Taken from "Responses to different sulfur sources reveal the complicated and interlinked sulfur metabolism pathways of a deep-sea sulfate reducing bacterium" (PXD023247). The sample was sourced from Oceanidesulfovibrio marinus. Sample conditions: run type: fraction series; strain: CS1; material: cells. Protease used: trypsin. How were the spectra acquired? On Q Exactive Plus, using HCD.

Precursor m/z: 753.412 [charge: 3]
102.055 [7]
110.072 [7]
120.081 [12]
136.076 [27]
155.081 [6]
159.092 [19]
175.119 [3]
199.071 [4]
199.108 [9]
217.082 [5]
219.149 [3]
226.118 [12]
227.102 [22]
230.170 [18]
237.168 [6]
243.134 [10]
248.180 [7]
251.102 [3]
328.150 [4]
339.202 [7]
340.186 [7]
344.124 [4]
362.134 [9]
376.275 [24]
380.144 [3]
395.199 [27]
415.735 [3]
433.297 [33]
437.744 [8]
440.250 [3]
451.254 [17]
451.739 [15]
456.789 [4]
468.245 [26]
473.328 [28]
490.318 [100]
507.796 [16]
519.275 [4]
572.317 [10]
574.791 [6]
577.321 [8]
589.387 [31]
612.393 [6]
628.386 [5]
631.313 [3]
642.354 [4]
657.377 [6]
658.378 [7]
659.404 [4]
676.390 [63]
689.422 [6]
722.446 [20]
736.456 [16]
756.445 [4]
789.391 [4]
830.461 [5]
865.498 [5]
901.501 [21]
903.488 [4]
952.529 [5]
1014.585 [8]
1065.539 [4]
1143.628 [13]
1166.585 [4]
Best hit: (tmt)-M(ox)VTVPGALEYSEFVGGK(tmt) (prob. 0.99)
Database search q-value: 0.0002
Measured neutral mass: 2257.214 Da
Stretches of unproven order: M1-T3, P5-G6
Annotated peaks:
mz,ion
490.318,y3+
676.390,b4+
433.297,y2+
589.387,y4+
136.076,imm. Y
468.245,internal PGALE
376.275,y1+
901.501,b7+
230.170,intact tag
736.456,y5+
1143.628,b9+
226.118,internal PGA
120.081,imm. F
243.134,internal LE
362.134,internal EYS-H2O
1014.585,b8+
577.321,b3+
658.378,b4-H2O+
102.055,imm. E
339.202,internal PGAL
155.081,internal PG
612.393,b4-CH4SO+
952.529,y7+
865.498,y6+
217.082,internal SE
830.461,b6+
199.071,internal SE-H2O
251.102,internal YS
631.313,internal PGALEY
380.144,internal EYS